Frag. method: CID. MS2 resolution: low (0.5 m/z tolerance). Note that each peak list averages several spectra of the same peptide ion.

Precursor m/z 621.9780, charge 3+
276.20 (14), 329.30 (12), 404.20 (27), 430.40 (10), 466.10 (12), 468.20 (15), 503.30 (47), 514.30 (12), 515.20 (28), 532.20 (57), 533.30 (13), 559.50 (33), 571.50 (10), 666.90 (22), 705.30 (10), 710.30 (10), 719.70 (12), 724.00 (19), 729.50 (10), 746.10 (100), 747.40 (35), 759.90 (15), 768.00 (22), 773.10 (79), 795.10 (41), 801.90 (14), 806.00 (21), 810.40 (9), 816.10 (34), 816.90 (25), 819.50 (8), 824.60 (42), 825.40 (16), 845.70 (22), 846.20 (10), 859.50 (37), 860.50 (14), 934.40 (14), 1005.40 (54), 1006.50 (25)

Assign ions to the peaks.
  276.20 y2
  404.20 y3
  430.40 y7++
  466.10 y8++
  468.20 b8++
  503.30 b9++
  514.30 y4-H2O
  515.20 b5
  532.20 y4
  533.30 y4 isotope
  559.50 b10++
  724.00 y12-H2O++
  795.10 b14++
  824.60 y14++
  845.70 b15++
  859.50 y7
  860.50 y7 isotope
  934.40 b8
  1005.40 b9
  1006.50 b9 isotope

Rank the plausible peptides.
SQLADYQQALDVQQTR
Est. probability: 0.99

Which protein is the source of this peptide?
Chromosome partition protein MukB (mukB, P22523), residues 397 to 412.

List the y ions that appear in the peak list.
y2, y3, y4, y7, y8 and y14.

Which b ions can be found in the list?
b5, b8, b9, b10, b14 and b15.

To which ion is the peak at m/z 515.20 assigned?
At m/z 515.20 the ion is b5, which denotes the first 5 residues (SQLAD), charge 1+.